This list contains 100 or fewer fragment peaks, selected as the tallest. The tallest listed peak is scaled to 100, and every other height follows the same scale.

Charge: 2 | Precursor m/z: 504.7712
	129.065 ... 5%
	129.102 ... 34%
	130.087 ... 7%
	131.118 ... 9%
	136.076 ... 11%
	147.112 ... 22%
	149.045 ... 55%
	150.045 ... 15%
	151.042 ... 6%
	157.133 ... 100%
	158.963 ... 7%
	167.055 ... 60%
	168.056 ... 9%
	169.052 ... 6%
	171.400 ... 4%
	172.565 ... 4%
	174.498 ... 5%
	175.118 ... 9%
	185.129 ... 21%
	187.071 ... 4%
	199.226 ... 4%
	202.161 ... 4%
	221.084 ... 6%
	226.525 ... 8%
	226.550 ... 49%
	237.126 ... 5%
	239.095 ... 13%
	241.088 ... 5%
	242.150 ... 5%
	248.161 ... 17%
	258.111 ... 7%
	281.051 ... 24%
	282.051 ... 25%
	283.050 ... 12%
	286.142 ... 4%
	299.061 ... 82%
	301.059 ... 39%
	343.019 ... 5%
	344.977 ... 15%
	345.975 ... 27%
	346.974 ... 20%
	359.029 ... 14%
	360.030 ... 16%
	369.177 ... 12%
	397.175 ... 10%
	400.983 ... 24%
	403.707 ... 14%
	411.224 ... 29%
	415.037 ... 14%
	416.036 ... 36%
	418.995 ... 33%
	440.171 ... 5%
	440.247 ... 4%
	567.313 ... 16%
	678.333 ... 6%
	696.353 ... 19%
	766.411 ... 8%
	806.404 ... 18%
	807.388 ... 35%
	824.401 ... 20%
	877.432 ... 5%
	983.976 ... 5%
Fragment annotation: 147.112 is y1, 248.161 is y2, 411.224 is y3, 567.313 is y5, 696.353 is y6, 824.401 is y7, 185.129 is b2, 129.102 is y1-H2O, 130.087 is y1-NH3, 678.333 is y6-H2O, 806.404 is y7-H2O, 807.388 is y7-NH3, 403.707 is y7-H2O^2, 157.133 is a2, 286.142 is internal-EGV, 136.076 is Y immonium
Best match: AIQEGVYTK [99%]
Molecular formula: C45H73N11O15; Theoretical neutral mass: 1007.5288 Da; Explained intensity: 34%; Cleavages seen: 6 of 8; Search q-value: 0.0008; Precursor neutral mass: 1007.528 Da

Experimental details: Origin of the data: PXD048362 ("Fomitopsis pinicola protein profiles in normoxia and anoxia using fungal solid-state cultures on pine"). The sample analysed here came from Fomitopsis pinicola. The proteins were cleaved with trypsin. Run on Orbitrap Exploris 480.